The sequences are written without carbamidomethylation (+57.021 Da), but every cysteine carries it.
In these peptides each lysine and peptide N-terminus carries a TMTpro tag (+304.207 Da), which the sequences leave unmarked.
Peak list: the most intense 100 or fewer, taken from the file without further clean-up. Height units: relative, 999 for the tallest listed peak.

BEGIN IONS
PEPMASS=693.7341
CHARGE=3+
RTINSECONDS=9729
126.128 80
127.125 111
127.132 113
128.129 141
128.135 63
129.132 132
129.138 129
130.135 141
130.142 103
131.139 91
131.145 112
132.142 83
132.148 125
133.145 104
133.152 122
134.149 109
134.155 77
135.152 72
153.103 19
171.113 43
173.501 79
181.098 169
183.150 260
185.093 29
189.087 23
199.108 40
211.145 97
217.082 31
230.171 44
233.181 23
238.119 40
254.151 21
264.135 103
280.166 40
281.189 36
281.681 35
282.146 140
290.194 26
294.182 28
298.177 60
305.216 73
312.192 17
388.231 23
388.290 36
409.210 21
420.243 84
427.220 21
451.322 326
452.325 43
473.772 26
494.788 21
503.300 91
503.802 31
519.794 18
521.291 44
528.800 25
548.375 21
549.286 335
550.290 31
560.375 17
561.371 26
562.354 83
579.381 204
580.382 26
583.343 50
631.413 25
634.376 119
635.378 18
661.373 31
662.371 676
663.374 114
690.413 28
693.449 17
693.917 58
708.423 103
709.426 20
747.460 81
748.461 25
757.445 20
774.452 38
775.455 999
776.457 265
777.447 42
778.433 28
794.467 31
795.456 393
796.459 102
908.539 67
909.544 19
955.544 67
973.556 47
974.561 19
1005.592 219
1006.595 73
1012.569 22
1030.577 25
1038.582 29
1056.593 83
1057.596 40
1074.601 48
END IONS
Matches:
#1 DEILPTTPISEQK 99%
Mods: only the fixed ones
Molecular formula: C80[13C]14H157N17[15N]4O30
Precursor error: +2.3 ppm
Explained intensity: 88%
Protein: Small ribosomal subunit protein uS3 (Rps3, P62908)
Protein positions: 215-227
Taxon: Mus musculus
Order not shown by the fragments: P5-T6
Annotation: y1 (451.322) | y2 (579.381) | y2^2 (290.194) | y3 (708.423) | y4 (795.456) | y5 (908.539) | y6 (1005.592) | y6^2 (503.300) | b1 (420.243) | b2 (549.286) | b3 (662.371) | b4 (775.455) | b6 (973.556) | b7 (1074.601) | y2-H2O (561.371) | y2-NH3 (562.354) | y2-NH3^2 (281.681) | y3-H2O (690.413) | y4-H2O (777.447) | y4-NH3 (778.433) | y6-NH3^2 (494.788) | b4-H2O (757.445) | b6-H2O (955.544) | b7-H2O (1056.593) | a2 (521.291) | a3 (634.376) | a4 (747.460) | internal-PT-CO (171.113) | internal-PT-H2O (181.098) | internal-LP-CO (183.150) | internal-SE-CO (189.087) | internal-PT (199.108) | internal-LP (211.145) | internal-SE (217.082) | internal-PIS-H2O (280.166) | internal-LPT-H2O (294.182) | internal-PIS (298.177) | internal-LPT (312.192) | internal-PISE (427.220) | whole tag (305.216) | reporter ion (126.128) | reporter ion (127.125) | reporter ion (127.132) | reporter ion (128.129) | reporter ion (128.135) | reporter ion (129.132) | reporter ion (129.138) | reporter ion (130.135) | reporter ion (130.142) | reporter ion (131.139) | reporter ion (131.145) | reporter ion (132.142) | reporter ion (132.148) | reporter ion (133.145) | reporter ion (133.152) | reporter ion (134.149) | reporter ion (134.155) | reporter ion (135.152) | y1 M+1 (452.325) | y6^2 M+1 (503.802) | b2 M+1 (550.290) | y2 M+1 (580.382) | a3 M+1 (635.378) | b3 M+1 (663.374) | y3 M+1 (709.426) | a4 M+1 (748.461) | b4 M+1 (776.457) | y4 M+1 (796.459) | y5 M+1 (909.544) | b6 M+1 (974.561) | y6 M+1 (1006.595) | b7-H2O M+1 (1057.596)

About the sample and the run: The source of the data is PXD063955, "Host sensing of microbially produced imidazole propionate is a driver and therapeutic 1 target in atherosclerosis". Source species: Mus musculus. The proteins had been digested by trypsin. Fragmentation was carried out by HCD, with Orbitrap Fusion as the instrument.